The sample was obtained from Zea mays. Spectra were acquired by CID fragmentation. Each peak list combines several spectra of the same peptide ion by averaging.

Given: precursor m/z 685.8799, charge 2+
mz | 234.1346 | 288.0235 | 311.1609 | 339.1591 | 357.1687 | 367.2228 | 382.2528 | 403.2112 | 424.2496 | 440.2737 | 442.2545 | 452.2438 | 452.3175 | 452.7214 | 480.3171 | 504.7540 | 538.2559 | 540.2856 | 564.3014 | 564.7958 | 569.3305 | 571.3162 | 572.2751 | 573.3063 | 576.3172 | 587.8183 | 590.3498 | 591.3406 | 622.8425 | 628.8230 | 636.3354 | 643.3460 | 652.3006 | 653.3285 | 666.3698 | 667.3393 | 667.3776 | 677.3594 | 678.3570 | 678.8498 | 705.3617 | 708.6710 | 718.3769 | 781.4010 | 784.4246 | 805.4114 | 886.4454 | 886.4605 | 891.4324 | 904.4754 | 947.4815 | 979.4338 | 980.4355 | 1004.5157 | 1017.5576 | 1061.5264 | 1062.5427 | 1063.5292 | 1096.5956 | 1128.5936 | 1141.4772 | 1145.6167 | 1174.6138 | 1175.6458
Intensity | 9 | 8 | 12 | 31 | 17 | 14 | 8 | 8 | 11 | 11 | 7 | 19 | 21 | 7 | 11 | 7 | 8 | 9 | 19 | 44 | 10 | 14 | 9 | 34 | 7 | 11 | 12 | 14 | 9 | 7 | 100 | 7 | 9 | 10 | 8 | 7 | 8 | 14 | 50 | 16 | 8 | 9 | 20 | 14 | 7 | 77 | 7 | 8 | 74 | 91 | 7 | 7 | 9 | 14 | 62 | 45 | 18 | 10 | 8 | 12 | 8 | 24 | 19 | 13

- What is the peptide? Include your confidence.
  VPIGIGEN(deam)TTIQK - 0.90; alternatively VPIGIGENTTIQ(deam)K - 0.10
Positional isomers that this scan does not fully resolve.

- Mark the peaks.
  357.1687: GIGE internal | 367.2228: b4 | 452.3175: a5 | 480.3171: b5 | 573.3063: y5-NH3 | 587.8183: y11²⁺ | 590.3498: y5 | 636.3354: y12²⁺ | 666.3698: b7 | 677.3594: p-NH3²⁺ | 705.3617: y6 | 781.4010: b8 | 891.4324: y8 | 1004.5157: y9 | 1061.5264: y10 | 1062.5427: y10 isotope | 1063.5292: y10 2nd isotope | 1096.5956: b11 | 1174.6138: y11

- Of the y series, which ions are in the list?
  y5, y6, y8, y9, y10, y11 and y12.

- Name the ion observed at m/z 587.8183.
  At m/z 587.8183: y11²⁺, corresponding to the last 11 residues (IGIGENTTIQK), charge 2+.

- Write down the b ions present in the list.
  b4, b5, b7, b8 and b11.